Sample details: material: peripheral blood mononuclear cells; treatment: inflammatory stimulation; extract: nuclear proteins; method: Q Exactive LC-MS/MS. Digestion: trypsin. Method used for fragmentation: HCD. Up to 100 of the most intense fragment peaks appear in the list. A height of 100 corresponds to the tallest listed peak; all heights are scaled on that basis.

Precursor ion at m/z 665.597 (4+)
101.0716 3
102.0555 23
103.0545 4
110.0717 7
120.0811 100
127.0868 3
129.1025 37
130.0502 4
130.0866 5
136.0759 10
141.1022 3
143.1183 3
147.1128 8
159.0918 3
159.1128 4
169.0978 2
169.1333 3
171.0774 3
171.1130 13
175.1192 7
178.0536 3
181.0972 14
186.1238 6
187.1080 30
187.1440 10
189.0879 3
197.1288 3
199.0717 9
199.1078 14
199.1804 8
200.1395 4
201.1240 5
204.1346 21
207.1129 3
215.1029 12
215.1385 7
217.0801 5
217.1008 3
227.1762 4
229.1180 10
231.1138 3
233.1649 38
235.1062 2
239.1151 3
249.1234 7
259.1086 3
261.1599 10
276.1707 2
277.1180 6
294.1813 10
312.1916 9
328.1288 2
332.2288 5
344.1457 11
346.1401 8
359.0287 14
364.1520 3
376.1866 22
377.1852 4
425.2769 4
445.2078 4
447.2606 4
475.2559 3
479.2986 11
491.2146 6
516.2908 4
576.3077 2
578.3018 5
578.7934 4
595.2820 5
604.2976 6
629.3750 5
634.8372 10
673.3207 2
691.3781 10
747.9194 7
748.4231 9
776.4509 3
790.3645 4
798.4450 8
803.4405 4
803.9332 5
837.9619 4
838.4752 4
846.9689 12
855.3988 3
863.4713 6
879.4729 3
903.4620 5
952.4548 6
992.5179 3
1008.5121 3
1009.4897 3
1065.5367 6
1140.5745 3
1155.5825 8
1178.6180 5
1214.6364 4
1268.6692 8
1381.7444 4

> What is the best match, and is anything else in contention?
* FIDVEFSEPTIILFEREDFKGK, very high, 99%

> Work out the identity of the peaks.
| m/z | ion |
|---|---|
| 147.11 | y1 +K |
| 204.13 | y2 +G |
| 332.23 | y3 +K |
| 479.30 | y4 +F |
| 879.47 | y7 +RED |
| 1008.51 | y8 +E |
| 1155.58 | y9 +F |
| 1268.67 | y10 +L |
| 634.84 | y10²⁺ |
| 1381.74 | y11 +I |
| 691.38 | y11²⁺ |
| 747.92 | y12²⁺ +I |
| 798.45 | y13²⁺ +T |
| 846.97 | y14²⁺ +P |
| 261.16 | b2 +FI |
| 376.19 | b3 +D |
| 475.26 | b4 +V |
| 604.30 | b5 +E |
| 129.10 | y1-H2O |
| 130.09 | y1-NH3 |
| 186.12 | y2-H2O |
| 187.11 | y2-NH3 |
| 837.96 | y14-H2O²⁺ |
| 233.16 | a2 |
| 447.26 | a4 |
| 576.31 | a5 |
| 171.11 | internal PT-CO |
| 181.10 | internal PT-H2O |
| 187.14 | internal TI-CO |
| 189.09 | internal SE-CO |
| 197.13 | internal TI-H2O |
| 199.07 | internal SE-H2O |
| 199.11 | internal PT |
| 199.18 | internal II-CO |
| 201.12 | internal ID-CO |
| 207.11 | internal FS-CO |
| 215.10 | internal DV |
| 215.14 | internal TI |
| 217.08 | internal SE |
| 227.18 | internal II |
| 229.12 | internal ID |
| 235.11 | internal FS |
| 249.12 | internal EF-CO |
| 259.11 | internal EF-H2O |
| 276.17 | internal FK |
| 277.12 | internal EF |
| 294.18 | internal PTI-H2O |
| 312.19 | internal PTI |
| 344.15 | internal DVE |
| 346.14 | internal EFS-H2O |
| 364.15 | internal EFS |
| 425.28 | internal PTII |
| 491.21 | internal DVEF |
| 102.06 | Imm-E |
| 120.08 | Imm-F |
| 748.42 | y12²⁺ isotope |

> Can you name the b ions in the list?
b2, b3, b4 and b5.

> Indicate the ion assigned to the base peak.
The annotation at m/z 120.0811 is Imm-F, which stands for the immonium ion of phenylalanine.

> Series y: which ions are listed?
y1, y2, y3, y4, y7, y8, y9, y10, y11, y12, y13 and y14.